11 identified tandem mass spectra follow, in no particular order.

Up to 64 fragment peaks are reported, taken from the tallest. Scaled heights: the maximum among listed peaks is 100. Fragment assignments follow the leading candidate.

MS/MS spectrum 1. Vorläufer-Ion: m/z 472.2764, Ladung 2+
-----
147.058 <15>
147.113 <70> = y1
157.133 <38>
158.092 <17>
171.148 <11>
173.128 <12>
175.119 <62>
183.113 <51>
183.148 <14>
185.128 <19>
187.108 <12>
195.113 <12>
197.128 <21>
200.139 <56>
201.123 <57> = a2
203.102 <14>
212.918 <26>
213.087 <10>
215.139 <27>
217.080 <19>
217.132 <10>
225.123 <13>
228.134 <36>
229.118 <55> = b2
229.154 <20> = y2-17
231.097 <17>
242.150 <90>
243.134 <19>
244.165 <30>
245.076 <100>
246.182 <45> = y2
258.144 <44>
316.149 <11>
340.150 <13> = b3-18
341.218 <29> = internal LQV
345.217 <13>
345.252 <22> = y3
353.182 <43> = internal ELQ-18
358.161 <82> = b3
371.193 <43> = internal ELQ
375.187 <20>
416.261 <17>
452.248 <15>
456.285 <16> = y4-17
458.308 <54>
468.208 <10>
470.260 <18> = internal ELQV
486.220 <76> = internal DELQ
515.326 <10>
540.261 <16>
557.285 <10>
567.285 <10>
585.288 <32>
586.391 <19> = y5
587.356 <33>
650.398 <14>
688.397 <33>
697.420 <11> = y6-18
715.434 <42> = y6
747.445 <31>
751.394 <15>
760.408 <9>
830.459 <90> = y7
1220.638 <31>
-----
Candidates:
* IDELQVVK (confident, 99%)

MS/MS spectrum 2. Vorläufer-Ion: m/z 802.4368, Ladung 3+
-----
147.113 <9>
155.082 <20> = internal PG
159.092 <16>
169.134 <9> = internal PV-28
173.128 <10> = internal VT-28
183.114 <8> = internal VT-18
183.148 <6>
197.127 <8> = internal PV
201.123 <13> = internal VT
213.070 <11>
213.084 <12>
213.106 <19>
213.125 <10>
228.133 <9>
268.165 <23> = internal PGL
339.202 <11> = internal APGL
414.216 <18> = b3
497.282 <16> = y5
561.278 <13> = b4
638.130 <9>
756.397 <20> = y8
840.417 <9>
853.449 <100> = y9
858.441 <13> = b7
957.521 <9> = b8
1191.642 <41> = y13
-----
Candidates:
* YIHFPVTVVSAPGLAPSATPGAPR (probable, 90%)

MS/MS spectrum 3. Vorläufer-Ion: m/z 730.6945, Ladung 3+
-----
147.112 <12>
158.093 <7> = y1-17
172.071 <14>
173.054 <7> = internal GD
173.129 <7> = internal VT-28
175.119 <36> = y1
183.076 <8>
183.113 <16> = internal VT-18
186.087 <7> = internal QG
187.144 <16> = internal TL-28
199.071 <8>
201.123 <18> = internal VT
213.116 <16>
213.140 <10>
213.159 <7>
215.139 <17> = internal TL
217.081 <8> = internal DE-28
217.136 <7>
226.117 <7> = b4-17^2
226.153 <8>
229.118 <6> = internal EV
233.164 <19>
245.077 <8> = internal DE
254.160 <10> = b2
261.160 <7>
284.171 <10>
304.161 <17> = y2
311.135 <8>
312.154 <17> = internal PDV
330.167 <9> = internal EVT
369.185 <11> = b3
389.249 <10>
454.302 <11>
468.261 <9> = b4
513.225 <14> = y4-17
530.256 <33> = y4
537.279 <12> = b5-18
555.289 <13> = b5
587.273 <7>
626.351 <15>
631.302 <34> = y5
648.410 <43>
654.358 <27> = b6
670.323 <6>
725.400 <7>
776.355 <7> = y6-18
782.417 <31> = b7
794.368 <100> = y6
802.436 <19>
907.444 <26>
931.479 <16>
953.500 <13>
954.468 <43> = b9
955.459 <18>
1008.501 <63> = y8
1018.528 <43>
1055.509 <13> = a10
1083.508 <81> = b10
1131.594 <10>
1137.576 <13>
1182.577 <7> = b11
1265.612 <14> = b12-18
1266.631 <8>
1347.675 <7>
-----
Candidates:
* RPDVSVQGDEVTLYTPEER (confident, 99%)

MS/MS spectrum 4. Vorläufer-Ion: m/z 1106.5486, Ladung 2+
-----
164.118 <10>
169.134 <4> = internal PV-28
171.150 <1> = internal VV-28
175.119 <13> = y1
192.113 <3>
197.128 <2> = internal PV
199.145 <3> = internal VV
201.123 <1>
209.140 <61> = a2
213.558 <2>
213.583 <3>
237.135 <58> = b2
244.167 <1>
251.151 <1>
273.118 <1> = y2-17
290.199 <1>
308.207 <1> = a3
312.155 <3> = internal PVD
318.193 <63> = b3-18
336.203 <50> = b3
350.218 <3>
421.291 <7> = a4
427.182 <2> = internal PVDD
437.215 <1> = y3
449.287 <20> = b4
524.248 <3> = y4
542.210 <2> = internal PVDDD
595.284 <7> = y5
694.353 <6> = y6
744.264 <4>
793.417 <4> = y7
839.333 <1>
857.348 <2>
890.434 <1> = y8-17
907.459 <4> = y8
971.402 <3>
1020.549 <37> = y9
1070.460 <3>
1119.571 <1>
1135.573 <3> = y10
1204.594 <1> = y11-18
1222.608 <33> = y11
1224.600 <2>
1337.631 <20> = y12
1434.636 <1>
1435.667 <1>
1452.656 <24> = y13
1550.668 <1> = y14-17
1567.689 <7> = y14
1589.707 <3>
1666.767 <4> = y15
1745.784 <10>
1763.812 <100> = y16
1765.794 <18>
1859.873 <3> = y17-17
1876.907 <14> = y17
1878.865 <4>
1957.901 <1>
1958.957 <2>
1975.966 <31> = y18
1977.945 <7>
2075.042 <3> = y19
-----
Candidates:
* HVVLPVDDDSDLNVVASFDR (confident, 99%)

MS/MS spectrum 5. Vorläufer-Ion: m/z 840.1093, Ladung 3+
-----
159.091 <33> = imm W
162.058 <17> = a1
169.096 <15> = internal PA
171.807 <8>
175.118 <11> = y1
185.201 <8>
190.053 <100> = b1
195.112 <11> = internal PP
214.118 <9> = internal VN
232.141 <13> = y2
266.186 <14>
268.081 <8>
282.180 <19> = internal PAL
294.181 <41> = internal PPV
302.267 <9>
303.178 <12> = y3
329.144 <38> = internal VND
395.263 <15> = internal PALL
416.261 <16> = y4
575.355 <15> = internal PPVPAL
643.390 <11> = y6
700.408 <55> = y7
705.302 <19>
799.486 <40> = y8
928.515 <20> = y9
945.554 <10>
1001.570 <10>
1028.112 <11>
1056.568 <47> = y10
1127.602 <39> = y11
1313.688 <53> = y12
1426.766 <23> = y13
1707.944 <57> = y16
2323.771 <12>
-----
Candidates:
* [Acetyl]-M[Oxidation]VNDPPVPALLWAQEVGQVLAGR (confident, 99%)

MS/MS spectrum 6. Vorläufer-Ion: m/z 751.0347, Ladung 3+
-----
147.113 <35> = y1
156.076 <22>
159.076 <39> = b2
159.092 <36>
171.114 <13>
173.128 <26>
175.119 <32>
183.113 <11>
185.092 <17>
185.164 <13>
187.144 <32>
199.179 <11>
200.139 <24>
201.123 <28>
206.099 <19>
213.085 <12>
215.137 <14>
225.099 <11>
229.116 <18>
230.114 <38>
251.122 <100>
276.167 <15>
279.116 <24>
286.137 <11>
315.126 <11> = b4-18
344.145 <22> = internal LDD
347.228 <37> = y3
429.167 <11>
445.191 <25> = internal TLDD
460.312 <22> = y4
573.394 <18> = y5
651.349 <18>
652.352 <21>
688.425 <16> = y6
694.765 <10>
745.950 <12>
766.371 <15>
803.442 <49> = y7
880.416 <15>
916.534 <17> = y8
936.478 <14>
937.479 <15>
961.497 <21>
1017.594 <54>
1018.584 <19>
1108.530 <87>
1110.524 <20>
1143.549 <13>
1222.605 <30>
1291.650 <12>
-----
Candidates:
* SASSNSAEAGGDTVTLDDILSLK (probable, 90%)

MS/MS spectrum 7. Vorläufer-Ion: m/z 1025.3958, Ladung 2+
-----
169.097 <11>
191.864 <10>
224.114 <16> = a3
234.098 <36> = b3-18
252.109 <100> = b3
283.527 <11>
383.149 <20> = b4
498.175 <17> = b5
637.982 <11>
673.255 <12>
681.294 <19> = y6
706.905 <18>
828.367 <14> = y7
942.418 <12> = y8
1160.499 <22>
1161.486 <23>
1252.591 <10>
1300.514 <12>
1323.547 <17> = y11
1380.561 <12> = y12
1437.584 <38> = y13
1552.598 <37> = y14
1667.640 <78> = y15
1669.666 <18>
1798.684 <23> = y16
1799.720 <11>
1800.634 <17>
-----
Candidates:
* GGHMDDGGYSMNFNMSSSR (confident, 99%)

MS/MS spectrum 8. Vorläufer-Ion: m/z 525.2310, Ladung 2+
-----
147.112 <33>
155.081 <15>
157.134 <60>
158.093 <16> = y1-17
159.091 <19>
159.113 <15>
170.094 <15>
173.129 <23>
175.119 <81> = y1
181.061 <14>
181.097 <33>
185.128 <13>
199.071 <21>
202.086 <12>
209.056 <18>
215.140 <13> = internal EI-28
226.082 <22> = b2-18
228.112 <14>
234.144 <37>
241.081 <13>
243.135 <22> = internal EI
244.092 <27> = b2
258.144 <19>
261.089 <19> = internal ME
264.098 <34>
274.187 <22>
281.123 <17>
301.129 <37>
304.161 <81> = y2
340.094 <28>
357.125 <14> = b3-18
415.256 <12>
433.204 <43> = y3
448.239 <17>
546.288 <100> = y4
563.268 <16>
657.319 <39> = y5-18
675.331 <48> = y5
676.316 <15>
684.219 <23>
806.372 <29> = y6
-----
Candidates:
* ENMEIEER (confident, 99%)

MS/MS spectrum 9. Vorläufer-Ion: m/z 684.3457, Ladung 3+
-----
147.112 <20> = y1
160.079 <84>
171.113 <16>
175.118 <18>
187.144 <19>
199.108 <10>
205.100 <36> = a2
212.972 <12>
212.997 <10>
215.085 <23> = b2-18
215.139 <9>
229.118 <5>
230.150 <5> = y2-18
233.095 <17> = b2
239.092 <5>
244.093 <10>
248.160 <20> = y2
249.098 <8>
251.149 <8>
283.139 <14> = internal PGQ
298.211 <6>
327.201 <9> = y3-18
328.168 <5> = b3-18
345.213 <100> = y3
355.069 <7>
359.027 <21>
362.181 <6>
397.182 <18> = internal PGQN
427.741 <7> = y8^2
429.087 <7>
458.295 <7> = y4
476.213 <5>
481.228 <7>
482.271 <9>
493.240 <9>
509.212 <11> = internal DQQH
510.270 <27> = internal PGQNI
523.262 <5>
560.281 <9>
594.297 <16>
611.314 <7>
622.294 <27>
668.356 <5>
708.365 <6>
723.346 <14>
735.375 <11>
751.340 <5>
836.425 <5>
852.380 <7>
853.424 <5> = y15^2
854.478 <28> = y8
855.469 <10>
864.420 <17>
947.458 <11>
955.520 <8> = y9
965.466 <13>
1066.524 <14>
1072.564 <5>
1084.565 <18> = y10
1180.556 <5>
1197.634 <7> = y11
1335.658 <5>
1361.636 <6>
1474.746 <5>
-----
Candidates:
* MTLDQQHIETPGQNIPTK (confident, 99%)

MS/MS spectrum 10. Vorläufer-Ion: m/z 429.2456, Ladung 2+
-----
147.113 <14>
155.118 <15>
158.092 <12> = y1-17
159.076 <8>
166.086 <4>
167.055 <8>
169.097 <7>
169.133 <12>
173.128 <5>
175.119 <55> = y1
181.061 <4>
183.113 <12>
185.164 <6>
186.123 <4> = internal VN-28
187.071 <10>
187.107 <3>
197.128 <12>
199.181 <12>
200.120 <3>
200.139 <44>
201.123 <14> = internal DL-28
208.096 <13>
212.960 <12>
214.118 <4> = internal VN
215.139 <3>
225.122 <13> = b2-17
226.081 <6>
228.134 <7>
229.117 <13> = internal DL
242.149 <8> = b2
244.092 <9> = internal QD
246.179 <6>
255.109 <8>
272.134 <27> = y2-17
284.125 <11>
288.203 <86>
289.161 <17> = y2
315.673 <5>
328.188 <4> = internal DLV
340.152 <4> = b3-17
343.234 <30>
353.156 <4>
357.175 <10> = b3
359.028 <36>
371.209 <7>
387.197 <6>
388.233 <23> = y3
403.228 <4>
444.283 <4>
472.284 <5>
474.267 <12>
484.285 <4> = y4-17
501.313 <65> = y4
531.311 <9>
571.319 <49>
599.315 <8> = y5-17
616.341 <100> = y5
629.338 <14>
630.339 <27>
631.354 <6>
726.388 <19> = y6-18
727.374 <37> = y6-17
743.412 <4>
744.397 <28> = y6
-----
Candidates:
* LQDLVNR (confident, 99%)

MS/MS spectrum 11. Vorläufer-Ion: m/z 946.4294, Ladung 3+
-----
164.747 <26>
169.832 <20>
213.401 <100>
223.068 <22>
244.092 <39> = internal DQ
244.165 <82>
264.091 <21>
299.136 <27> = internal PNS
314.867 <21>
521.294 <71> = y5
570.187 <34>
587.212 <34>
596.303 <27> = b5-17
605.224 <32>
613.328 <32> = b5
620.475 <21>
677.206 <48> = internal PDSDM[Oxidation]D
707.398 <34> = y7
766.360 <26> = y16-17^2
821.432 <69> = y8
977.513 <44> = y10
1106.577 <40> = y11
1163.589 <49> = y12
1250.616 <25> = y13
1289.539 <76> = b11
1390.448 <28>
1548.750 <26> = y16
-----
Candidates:
* IKDQQPDSDM[Oxidation]DPNSSGEGVNSVSSSIK (probable, 90%)

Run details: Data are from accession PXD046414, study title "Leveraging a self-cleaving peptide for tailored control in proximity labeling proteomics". Derived from Homo sapiens. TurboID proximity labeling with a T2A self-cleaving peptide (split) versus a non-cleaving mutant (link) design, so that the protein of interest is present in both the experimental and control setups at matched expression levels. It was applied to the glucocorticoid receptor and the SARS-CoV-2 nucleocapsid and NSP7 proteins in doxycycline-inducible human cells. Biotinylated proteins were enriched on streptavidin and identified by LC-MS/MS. The protease used was trypsin. Mass spectrometer used: Q Exactive HF. Multiply charged fragments may be listed at their singly charged m/z, since the data were charge-deconvoluted.